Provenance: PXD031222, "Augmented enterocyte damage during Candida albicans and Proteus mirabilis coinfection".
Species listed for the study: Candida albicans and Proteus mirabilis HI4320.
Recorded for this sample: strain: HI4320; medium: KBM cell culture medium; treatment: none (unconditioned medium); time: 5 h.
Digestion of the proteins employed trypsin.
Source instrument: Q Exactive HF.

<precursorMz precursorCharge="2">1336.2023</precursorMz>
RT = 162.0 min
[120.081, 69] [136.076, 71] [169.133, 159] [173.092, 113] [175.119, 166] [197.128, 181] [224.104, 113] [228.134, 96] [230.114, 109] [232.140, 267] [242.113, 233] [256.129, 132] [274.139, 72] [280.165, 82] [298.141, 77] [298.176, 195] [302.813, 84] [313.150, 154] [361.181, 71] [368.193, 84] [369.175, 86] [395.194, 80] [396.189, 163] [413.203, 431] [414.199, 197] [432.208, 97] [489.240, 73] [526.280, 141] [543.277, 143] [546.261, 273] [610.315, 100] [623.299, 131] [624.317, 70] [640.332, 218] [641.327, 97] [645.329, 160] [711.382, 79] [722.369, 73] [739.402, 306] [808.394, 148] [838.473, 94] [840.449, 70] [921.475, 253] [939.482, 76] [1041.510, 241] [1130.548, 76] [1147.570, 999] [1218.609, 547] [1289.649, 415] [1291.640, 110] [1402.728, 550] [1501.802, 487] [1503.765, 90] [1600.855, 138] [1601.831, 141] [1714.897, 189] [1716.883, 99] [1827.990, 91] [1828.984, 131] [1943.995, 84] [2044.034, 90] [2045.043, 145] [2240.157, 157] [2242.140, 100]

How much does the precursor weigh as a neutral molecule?
Taking the proton mass 1.00728 off the m/z and then multiplying by 2 gives 2670.390 Da.

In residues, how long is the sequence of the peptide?
A total of 26 residues.

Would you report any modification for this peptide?
No, there is none to report.

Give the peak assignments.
{"175.119": "y1", "232.140": "y2", "361.181": "y3", "489.240": "y4", "546.261": "y5", "645.329": "y6", "808.394": "y7", "921.475": "y8", "1147.570": "y10", "1218.609": "y11", "1289.649": "y12", "1402.728": "y13", "1501.802": "y14", "1600.855": "y15", "1714.897": "y16", "1827.990": "y17", "432.208": "b5", "1130.548": "y10-NH3", "242.113": "b3-H2O", "313.150": "b4-H2O", "414.199": "b5-H2O", "610.315": "b7-H2O", "939.482": "b10-H2O", "169.133": "PV-CO internal", "173.092": "TA internal", "197.128": "PV internal", "228.134": "LN internal", "256.129": "TTA-H2O internal", "274.139": "TTA internal", "280.165": "TPV-H2O internal", "298.141": "APE internal", "298.176": "TPV internal", "369.175": "AAPE internal", "413.203": "PVTD internal", "640.332": "PVTDLN internal", "136.076": "immonium Y", "1828.984": "y17 isotope"}

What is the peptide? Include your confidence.
1. GTTATPVTDLNVVLAAPELYVGQEGR - 99%

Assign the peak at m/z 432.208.
The peak at m/z 432.208 comes from b5, that is, the first 5 residues (GTTAT), charge 1+.

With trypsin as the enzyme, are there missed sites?
No site was missed.